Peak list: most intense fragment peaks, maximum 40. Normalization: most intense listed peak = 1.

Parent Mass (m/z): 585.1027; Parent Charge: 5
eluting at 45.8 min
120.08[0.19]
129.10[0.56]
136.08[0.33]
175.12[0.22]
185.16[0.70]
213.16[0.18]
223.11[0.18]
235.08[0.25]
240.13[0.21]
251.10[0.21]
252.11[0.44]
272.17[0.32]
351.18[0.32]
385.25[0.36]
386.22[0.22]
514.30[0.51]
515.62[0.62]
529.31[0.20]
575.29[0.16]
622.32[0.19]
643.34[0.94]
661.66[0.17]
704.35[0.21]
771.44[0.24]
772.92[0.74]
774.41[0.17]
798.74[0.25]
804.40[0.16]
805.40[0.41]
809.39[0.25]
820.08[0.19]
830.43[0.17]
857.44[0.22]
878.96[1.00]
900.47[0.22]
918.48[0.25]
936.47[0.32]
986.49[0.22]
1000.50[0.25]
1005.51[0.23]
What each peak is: y(1) +R (175.12), y(2) +P (272.17), y(3) +L (385.25), y(4) +E (514.30), y(5) +E (643.34), y(6) +K (771.44), y(6)²⁺ (386.22), y(7) +E (900.47), y(12)²⁺ (772.92), y(12)³⁺ (515.62), y(13)²⁺ +D (830.43), y(14)²⁺ +P (878.96), y(15)²⁺ +D (936.47), y(16)²⁺ +Q (1000.50), y(20)³⁺ (820.08), b(2) +IV (213.16), b(7) (809.39), a(2) (185.16), internal NH (252.11), internal VNH (351.18), F immonium (120.08)
Hits:
1. IVNHPTM(+15.99)LQDPDVREFLEKEELPR (prob. 99%)
Modified residues: oxidation on M7
Calculated mass: 2920.4753 Da
Error: +0.6 ppm
Bonds covered: 15 of 23
Protein: Sorting nexin-1 (SNX1, Q13596)
Species: Homo sapiens
Observed mass: 2920.477 Da

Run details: The sample was prepared from Homo sapiens. Sample details: clinical group: histologically normal; time: fetal; material: testis; extract: basic reversed-phase peptide fractionation; method: basic reversed-phase fractionation, LTQ Orbitrap Elite; fraction: 09. The peptides come from proteins digested with trypsin. Peptides were fragmented with HCD.